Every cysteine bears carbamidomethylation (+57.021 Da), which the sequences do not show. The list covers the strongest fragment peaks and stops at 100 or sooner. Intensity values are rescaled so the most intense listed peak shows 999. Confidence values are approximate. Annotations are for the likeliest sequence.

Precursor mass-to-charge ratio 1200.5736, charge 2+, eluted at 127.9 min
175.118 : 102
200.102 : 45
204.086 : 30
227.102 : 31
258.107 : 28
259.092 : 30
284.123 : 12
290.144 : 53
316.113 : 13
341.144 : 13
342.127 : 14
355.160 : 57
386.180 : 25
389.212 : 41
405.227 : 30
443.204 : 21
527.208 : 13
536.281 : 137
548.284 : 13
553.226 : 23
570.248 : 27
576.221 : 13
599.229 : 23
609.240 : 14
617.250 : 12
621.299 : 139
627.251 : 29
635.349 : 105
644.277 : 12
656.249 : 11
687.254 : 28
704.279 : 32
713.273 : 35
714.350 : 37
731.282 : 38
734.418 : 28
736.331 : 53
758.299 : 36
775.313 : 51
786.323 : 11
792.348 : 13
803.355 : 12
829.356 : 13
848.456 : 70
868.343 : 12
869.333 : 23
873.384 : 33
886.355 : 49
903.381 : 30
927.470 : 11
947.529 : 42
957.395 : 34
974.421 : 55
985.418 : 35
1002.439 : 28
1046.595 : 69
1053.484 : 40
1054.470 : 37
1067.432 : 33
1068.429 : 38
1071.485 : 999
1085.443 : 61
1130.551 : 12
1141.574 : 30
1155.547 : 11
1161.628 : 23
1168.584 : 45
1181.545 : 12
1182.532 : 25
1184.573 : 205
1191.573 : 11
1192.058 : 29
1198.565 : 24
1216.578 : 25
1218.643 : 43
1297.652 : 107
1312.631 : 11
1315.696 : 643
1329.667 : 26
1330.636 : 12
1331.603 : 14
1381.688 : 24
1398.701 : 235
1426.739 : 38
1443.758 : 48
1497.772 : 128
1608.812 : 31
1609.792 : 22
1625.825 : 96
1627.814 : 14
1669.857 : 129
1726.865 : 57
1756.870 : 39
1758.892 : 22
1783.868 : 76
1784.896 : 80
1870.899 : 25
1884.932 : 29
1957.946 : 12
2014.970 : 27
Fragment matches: 175.118: y1 | 405.227: y3 | 621.299: y5 | 736.331: y6 | 873.384: y7 | 974.421: y8 | 1071.485: y9 | 1184.573: y10 | 1297.652: y11 | 1398.701: y12 | 1497.772: y13 | 1625.825: y14 | 1756.870: y15 | 1870.899: y16 | 1957.946: y17 | 2014.970: y18 | 200.102: b2 | 386.180: b3 | 443.204: b4 | 644.277: b6 | 775.313: b7 | 903.381: b8 | 1002.439: b9 | 1216.578: b11 | 1329.667: b12 | 957.395: y8-NH3 | 1053.484: y9-H2O | 1054.470: y9-NH3 | 1381.688: y12-NH3 | 1608.812: y14-NH3 | 627.251: b6-NH3 | 758.299: b7-NH3 | 886.355: b8-NH3 | 985.418: b9-NH3 | 1198.565: b11-H2O | 1312.631: b12-NH3 | 1191.573: precursor-H2O++ | 1192.058: precursor-NH3++
Peptide matches:
1. AQWGSNMQVTLIPTHDSEVMR | 99%
Modifications: none | Calculated monoisotopic mass: 2399.1362 Da | Bonds covered: 17 of 20 | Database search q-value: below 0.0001 | Order not fixed by the main ion series: A1-Q2, S17-E18, V19-M20

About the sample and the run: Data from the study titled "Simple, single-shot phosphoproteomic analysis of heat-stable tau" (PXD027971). Species in the dataset: Macaca mulatta and Rattus norvegicus. Recorded for this sample: material: dorsolateral prefrontal cortex; time: 15.5 years of age; age group: young; extract: heat-stable fraction, total lysate (unenriched). The protein sample was treated with trypsin for digestion. What were the spectra measured on? Q Exactive.